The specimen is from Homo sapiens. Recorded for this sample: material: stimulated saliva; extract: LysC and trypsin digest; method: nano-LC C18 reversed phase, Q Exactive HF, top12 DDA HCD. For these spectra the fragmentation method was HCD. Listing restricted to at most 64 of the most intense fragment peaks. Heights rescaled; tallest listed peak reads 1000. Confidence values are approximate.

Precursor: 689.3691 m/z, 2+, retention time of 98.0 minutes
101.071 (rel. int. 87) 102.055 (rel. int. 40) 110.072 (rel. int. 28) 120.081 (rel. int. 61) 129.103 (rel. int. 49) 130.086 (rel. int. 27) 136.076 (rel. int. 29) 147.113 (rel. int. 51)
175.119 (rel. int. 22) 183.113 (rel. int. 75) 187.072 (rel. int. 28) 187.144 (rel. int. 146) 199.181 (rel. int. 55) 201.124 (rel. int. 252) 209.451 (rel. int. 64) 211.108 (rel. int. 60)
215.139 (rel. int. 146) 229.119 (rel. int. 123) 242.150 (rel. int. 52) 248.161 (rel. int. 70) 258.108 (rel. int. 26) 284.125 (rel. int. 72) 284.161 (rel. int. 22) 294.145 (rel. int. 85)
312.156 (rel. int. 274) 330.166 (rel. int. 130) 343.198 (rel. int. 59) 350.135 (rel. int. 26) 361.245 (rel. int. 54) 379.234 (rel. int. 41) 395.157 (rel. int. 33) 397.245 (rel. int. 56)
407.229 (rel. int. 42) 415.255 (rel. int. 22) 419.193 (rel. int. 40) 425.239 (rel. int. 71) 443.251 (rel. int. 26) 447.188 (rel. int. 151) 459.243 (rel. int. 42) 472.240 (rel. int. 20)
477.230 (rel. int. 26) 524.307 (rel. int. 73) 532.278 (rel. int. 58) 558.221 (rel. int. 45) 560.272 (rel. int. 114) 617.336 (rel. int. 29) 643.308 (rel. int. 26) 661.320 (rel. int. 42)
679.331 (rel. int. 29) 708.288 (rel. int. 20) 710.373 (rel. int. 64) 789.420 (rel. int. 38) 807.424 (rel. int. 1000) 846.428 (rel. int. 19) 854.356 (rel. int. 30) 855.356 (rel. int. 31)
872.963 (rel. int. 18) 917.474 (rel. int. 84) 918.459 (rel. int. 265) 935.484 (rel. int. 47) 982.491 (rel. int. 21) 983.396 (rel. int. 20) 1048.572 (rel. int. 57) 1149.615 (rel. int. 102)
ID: EVTLQPGEYITK (confidence 0.99)
Modifications: none | Precursor error: +3.6 ppm | Matched intensity: 79% | Bond coverage: 9 of 11 | Protein match: Pancreatic adenocarcinoma up-regulated factor (ZG16B, Q96DA0) | Position in protein: 74-85 | Measured neutral mass: 1376.724 Da
Ions assigned: 101.071 Q immonium, 102.055 a1, 129.103 y1-H2O, 130.086 y1-NH3, 136.076 Y immonium, 147.113 y1, 187.072 internal-GE, 187.144 internal-TL-CO, 201.124 a2, 211.108 b2-H2O, 215.139 internal-TL, 229.119 b2, 242.150 internal-LQ, 248.161 y2, 284.125 internal-PGE, 312.156 b3-H2O, 330.166 b3, 343.198 internal-TLQ, 350.135 internal-GEY, 361.245 y3, 415.255 a4, 425.239 b4-H2O, 443.251 b4, 447.188 internal-PGEY, 459.243 y8-H2O++, 524.307 y4, 560.272 internal-PGEYI, 661.320 internal-PGEYIT, 710.373 y6, 789.420 y7-H2O, 807.424 y7, 917.474 y8-H2O, 918.459 y8-NH3, 935.484 y8, 1048.572 y9, 1149.615 y10